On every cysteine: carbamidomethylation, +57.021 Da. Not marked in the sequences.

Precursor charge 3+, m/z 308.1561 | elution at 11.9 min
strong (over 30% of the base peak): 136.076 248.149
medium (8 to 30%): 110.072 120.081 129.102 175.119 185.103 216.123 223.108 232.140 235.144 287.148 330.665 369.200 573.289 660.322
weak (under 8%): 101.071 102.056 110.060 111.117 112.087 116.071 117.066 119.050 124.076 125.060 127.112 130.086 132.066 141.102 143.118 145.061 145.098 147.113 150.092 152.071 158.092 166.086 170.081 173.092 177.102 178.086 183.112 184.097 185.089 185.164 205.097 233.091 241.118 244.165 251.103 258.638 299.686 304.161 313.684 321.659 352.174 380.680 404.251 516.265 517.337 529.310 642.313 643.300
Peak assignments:
y1 +R 175.119
y2 +G 232.140
y3 +H 369.200
y3 2+ 185.103
y4 +F 516.265
y4 2+ 258.638
y5 +G 573.289
y5 2+ 287.148
y6 +S 660.322
y6 2+ 330.665
y1-NH3 158.092
y3-NH3 352.174
y6-H2O 642.313
y6-NH3 643.300
y6-H2O 2+ 321.659
a2 235.144
internal SG-CO 117.066
internal SG 145.061
internal GF-CO 177.102
internal GF 205.097
internal YS-CO 223.108
internal YS-H2O 233.091
internal YS 251.103
H immonium 110.072
R-NH3 immonium 112.087
F immonium 120.081
Y immonium 136.076
Best hit: VYSGFHGR
Probability: 0.99
Modified residues: none | Elemental formula: C42H59N13O11 | Monoisotopic mass: 921.4457 Da | Protein match: Nucleolar RNA helicase 2 (PAL_GLEAN10020553, L5KDF5) | Protein's organism: Pteropus alecto

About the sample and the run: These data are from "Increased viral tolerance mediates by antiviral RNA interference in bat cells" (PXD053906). The sample analysed here came from Pteropus alecto. Recorded for this sample: strain: PaKi (bat kidney cell line); material: cell lysate immunoprecipitate; treatment: Sindbis virus (SINV-GFP) infection; dose: MOI 0.5; time: 24 h post infection; extract: J2 anti-dsRNA antibody pull-down. The enzyme used for digestion was trypsin. Instrument: Q Exactive HF, HCD.